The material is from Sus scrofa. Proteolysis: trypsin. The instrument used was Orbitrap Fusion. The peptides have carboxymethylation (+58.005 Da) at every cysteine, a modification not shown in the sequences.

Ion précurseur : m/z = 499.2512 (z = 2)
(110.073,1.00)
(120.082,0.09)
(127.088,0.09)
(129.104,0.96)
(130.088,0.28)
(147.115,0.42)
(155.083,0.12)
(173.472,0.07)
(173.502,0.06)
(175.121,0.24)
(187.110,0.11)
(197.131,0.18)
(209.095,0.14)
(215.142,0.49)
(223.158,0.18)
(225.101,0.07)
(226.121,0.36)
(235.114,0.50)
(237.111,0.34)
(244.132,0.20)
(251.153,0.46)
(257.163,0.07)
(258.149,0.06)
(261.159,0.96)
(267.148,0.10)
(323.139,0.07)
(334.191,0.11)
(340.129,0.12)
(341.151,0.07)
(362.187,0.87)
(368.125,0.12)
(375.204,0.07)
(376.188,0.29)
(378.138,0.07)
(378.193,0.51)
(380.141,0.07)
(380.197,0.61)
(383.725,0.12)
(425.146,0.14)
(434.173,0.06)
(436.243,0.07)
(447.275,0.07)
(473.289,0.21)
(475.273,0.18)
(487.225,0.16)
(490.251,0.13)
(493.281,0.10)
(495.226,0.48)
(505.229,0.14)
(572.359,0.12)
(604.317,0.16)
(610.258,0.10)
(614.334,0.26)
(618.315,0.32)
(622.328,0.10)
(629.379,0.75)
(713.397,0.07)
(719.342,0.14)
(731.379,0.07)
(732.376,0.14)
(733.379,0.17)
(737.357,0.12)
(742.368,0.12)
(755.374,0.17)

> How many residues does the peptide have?
8 residues in total.

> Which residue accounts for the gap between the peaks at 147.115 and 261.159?
The step is 114.044; asparagine (N) has residue mass 114.043 and matches it.

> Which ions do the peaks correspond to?
y1 +K = 147.115, y2 +N = 261.159, y3 +N[+0.9840] = 376.188, y4 +E = 505.229, y5 +L = 618.315, y6 +H = 755.374, y6++ = 378.193, b3 +EIH = 380.197, b4 +L = 493.281, b5 +E = 622.328, b6 +N[+0.9840] = 737.357, y1-H2O = 129.104, y1-NH3 = 130.088, y2-NH3 = 244.132, y4-H2O = 487.225, b3-H2O = 362.187, b4-H2O = 475.273, b5-H2O = 604.317, b6-H2O = 719.342, a2 = 215.142, parent-H2O++ = 490.251, int(IH-CO) = 223.158, int(IH) = 251.153, int(HLEN[+0.9840]) = 495.226, imm(H) = 110.073

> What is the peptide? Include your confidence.
  EIHLEN[+0.9840]NK [very strong]

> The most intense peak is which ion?
You are looking at imm(H) at m/z 110.073, which corresponds to the immonium ion of histidine.

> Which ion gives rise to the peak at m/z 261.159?
It is y2 at m/z 261.159: the last 2 residues (NK), charge 1+.

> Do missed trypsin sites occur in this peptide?
Missed sites: 0.

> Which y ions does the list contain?
y1, y2, y3, y4, y5 and y6.